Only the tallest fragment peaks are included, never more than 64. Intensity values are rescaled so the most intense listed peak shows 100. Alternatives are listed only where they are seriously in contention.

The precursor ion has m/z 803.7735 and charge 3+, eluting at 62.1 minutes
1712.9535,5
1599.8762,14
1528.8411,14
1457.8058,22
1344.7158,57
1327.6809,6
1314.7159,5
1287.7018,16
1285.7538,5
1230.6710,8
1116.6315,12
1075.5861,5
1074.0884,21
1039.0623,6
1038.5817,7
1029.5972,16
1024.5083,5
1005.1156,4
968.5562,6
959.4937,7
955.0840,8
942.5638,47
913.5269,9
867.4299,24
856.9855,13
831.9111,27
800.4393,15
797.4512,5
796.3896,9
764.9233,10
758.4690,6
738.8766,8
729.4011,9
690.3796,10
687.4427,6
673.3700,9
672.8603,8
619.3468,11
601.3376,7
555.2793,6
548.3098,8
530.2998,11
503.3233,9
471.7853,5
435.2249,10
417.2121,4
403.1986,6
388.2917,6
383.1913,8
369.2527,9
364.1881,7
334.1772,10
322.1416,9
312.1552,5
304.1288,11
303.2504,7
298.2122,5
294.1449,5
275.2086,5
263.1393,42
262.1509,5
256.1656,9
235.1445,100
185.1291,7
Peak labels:
235.1445,a2+
1344.7158,y13+
942.5638,y8+
263.1393,b2+
1457.8058,y14+
1074.0884,y21++
1287.7018,y12+
1029.5972,y9+
800.4393,y16++
1528.8411,y15+
1599.8762,y16+
856.9855,y17++
1116.6315,y10+
304.1288,internal-ASY-H2O
334.1772,b3+
435.2249,internal-ASYL
764.9233,y15++
729.4011,y14++
913.5269,y18++
322.1416,internal-ASY
256.1656,internal-AK[Propionyl]
503.3233,y4+
369.2527,internal-LLAA
672.8603,y13++
1230.6710,y11+
1038.5817,y20++
185.1291,internal-LA
364.1881,internal-SYL
687.4427,y5+
403.1986,b4-H2O+
1327.6809,y13-NH3+
758.4690,y6+
555.2793,internal-PSAK[Propionyl]D
388.2917,y3+
275.2086,y2+
298.2122,internal-LLA
471.7853,y8++
1712.9535,y17+
Peptide: YVASYLLAALGGNSSPSAK[Propionyl]DIKK
Posterior probability: 0.90
Precursor error: +1.5 ppm
Share of listed intensity explained: 73%
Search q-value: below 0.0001
Protein: Large ribosomal subunit protein P2 (RPLP2, P05387)
Protein positions: 3-25
Neutral mass: 2408.299 Da
Residues the ladder does not order: Y1-V2, S4-Y5, P16-S17

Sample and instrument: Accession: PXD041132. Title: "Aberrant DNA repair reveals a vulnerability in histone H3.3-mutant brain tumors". Sample: Homo sapiens. Experimental condition: strain: U2OS; material: cells (histone gel bands from total extract). Digested with trypsin. Instrument: Q Exactive HF, HCD.